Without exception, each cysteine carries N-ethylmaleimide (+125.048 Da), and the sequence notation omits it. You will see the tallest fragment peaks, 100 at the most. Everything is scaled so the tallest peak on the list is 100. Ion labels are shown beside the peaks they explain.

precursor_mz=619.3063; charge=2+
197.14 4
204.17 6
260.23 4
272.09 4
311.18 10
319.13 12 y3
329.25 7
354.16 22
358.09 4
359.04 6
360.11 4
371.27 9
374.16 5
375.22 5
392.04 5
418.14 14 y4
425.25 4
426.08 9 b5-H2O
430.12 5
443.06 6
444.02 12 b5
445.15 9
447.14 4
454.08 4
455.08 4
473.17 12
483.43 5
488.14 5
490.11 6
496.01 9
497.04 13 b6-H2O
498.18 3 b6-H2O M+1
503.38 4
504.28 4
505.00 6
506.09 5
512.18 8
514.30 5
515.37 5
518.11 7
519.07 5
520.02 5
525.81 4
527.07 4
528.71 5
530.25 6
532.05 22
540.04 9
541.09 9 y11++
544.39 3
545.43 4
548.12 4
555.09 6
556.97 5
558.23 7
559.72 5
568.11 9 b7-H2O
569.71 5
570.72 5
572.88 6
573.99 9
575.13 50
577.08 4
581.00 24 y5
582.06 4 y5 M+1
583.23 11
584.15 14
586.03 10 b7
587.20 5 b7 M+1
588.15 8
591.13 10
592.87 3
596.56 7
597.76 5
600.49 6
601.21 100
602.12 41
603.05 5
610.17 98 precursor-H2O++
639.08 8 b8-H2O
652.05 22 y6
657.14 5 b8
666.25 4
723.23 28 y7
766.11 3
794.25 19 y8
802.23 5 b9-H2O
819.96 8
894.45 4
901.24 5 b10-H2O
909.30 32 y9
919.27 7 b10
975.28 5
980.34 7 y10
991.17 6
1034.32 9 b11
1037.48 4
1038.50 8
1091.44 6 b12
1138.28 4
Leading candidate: VGTADAAAYVDGK
Chance of being right: 0.99
Alternative assignments: none close
Mods: none | Precursor error: -0.5 ppm | Backbone bonds with an ion: 11 of 12 | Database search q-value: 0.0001 | Observed mass: 1236.598 Da

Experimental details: Digested with trypsin. Note that the data were acquired on Orbitrap Fusion Lumos with CID fragmentation. Expect fragment mass errors of up to 0.5 m/z.